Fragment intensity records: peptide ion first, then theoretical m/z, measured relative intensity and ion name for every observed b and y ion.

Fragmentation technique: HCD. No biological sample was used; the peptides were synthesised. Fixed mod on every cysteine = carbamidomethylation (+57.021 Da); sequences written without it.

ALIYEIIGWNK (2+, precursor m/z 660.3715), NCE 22
147.113: 4 [y1]
185.128: 47 [b2]
261.156: 17 [y2]
298.213: 47 [b3]
447.235: 17 [y3]
461.276: 13 [b4]
504.257: 48 [y4]
511.769: 12 [y8²⁺]
568.311: 33 [y9²⁺]
590.318: 22 [b5]
617.341: 27 [y5]
703.403: 31 [b6]
730.425: 19 [y6]
816.487: 10 [b7]
859.467: 42 [y7]
873.508: 8 [b8]
1022.531: 100 [y8]
1135.615: 47 [y9]

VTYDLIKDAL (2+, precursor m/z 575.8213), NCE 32
132.102: 18 [y1]
201.123: 70 [b2]
203.139: 5 [y2]
364.187: 5 [b3]
446.261: 100 [y4]
479.214: 14 [b4]
559.345: 46 [y5]
592.298: 7 [b5]
672.429: 30 [y6]
787.456: 47 [y7]
948.504: 9 [b8]
950.519: 50 [y8]
1019.541: 8 [b9]
1051.567: 16 [y9]

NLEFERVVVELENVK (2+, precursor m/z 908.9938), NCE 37
147.113: 50 [y1]
228.134: 38 [b2]
246.181: 37 [y2]
357.177: 30 [b3]
360.224: 32 [y3]
444.732: 9 [b7²⁺]
489.267: 11 [y4]
494.267: 13 [b8²⁺]
543.801: 10 [b9²⁺]
602.351: 16 [y5]
608.322: 14 [b10²⁺]
664.864: 2 [b11²⁺]
730.909: 6 [y12²⁺]
731.393: 9 [y6]
789.389: 16 [b6]
830.462: 6 [y7]
835.941: 3 [b14²⁺]
888.457: 20 [b7]
929.530: 5 [y8]
987.526: 44 [b8]
1028.599: 2 [y9]
1086.594: 40 [b9]
1184.700: 3 [y10]
1215.637: 100 [b10]
1313.742: 2 [y11]
1328.721: 24 [b11]
1457.763: 39 [b12]
1571.806: 22 [b13]
1589.853: 2 [y13]
1670.875: 2 [b14]

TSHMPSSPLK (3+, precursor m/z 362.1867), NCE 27
147.113: 58 [y1]
163.577: 1 [b3²⁺]
179.128: 39 [y3²⁺]
189.087: 5 [b2]
222.644: 4 [y4²⁺]
229.097: 7 [b4²⁺]
260.197: 34 [y2]
277.623: 2 [b5²⁺]
314.687: 16 [y6²⁺]
321.139: 3 [b6²⁺]
326.146: 98 [b3]
357.250: 100 [y3]
364.655: 1 [b7²⁺]
413.182: 1 [b8²⁺]
444.282: 51 [y4]
448.737: 8 [y8²⁺]
457.186: 50 [b4]
492.253: 25 [y9²⁺]
531.314: 34 [y5]
554.239: 4 [b5]
628.366: 79 [y6]
641.271: 7 [b6]
728.303: 6 [b7]
759.407: 27 [y7]

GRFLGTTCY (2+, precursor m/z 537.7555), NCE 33
182.081: 95 [y1]
214.130: 13 [b2]
316.679: 2 [b6²⁺]
342.112: 100 [y2]
361.198: 12 [b3]
367.203: 4 [b7²⁺]
443.159: 8 [y3]
474.282: 32 [b4]
531.304: 29 [b5]
632.352: 42 [b6]
733.399: 71 [b7]
893.430: 38 [b8]

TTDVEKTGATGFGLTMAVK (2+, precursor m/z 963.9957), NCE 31
147.113: 29 [y1]
246.181: 29 [y2]
317.218: 43 [y3]
318.130: 57 [b3]
417.198: 43 [b4]
448.259: 14 [y4]
546.241: 43 [b5]
691.379: 14 [y14²⁺]
775.383: 43 [b7]
805.435: 14 [y16²⁺]
923.502: 43 [y9]
1024.550: 43 [y10]
1152.608: 100 [y12]
1253.656: 86 [y13]
1381.751: 14 [y14]

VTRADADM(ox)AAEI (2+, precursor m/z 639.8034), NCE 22
132.102: 10 [y1]
201.123: 2 [b2]
261.145: 35 [y2]
332.182: 12 [y3]
357.224: 3 [b3]
403.219: 3 [y4]
428.262: 2 [b4]
438.698: 22 [b8²⁺]
474.216: 61 [b9²⁺]
509.735: 79 [b10²⁺]
543.289: 4 [b5]
550.254: 3 [y5]
574.256: 100 [b11²⁺]
614.326: 5 [b6]
729.353: 7 [b7]
876.388: 14 [b8]
947.425: 34 [b9]
1018.462: 96 [b10]
1078.483: 2 [y10]
1147.505: 24 [b11]

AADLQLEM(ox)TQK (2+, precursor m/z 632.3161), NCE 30
143.081: 26 [b2]
147.113: 9 [y1]
258.108: 100 [b3]
275.171: 5 [y2]
371.193: 21 [b4]
376.219: 14 [y3]
447.223: 4 [y7²⁺]
499.251: 11 [b5]
503.766: 4 [y8²⁺]
523.254: 18 [y4]
612.335: 7 [b6]
652.297: 44 [y5]
741.378: 2 [b7]
765.381: 86 [y6]
893.440: 52 [y7]
1006.524: 15 [y8]
1121.551: 17 [y9]

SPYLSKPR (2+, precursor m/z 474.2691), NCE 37
175.119: 8 [y1]
185.092: 37 [b2]
244.153: 1 [y4²⁺]
272.172: 20 [y2]
300.695: 4 [y5²⁺]
348.155: 21 [b3]
382.227: 8 [y6²⁺]
400.267: 12 [y3]
430.753: 20 [y7²⁺]
461.239: 3 [b4]
487.299: 100 [y4]
600.383: 94 [y5]
763.446: 78 [y6]
773.419: 2 [b7]
860.499: 4 [y7]

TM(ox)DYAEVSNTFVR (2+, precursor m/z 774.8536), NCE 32
175.119: 18 [y1]
249.090: 41 [b2]
274.187: 5 [y2]
364.117: 57 [b3]
421.256: 9 [y3]
522.303: 9 [y4]
527.181: 13 [b4]
598.218: 5 [b5]
636.346: 21 [y5]
723.378: 72 [y6]
727.260: 3 [b6]
822.447: 71 [y7]
951.489: 73 [y8]
1022.527: 100 [y9]
1185.590: 48 [y10]
1300.617: 96 [y11]
1374.588: 2 [b12]

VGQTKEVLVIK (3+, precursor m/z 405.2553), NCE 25
147.113: 9 [y1]
157.097: 4 [b2]
260.197: 8 [y2]
359.265: 5 [y3]
465.305: 6 [y8²⁺]
472.349: 6 [y4]
529.334: 4 [y9²⁺]
557.845: 100 [y10²⁺]
571.418: 3 [y5]
643.341: 4 [b6]
700.460: 5 [y6]
742.409: 3 [b7]
828.555: 2 [y7]
855.493: 5 [b8]
929.603: 3 [y8]

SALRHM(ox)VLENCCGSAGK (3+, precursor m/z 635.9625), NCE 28
147.113: 15 [y1]
204.134: 17 [y2]
275.171: 10 [y3]
283.164: 7 [b5²⁺]
356.682: 92 [b6²⁺]
362.203: 7 [y4]
406.216: 100 [b7²⁺]
419.225: 12 [y5]
427.168: 4 [y8²⁺]
428.262: 9 [b4]
462.758: 34 [b8²⁺]
527.279: 32 [b9²⁺]
565.320: 22 [b5]
579.255: 19 [y6]
584.301: 18 [b10²⁺]
664.316: 5 [b11²⁺]
712.356: 8 [b6]
739.286: 18 [y7]
772.842: 4 [b13²⁺]
811.424: 15 [b7]
816.358: 8 [b14²⁺]
817.863: 10 [y14²⁺]
851.877: 6 [b15²⁺]
853.329: 41 [y8]
880.387: 5 [b16²⁺]
982.372: 62 [y9]
1095.456: 32 [y10]
1167.594: 5 [b10]
1194.524: 6 [y11]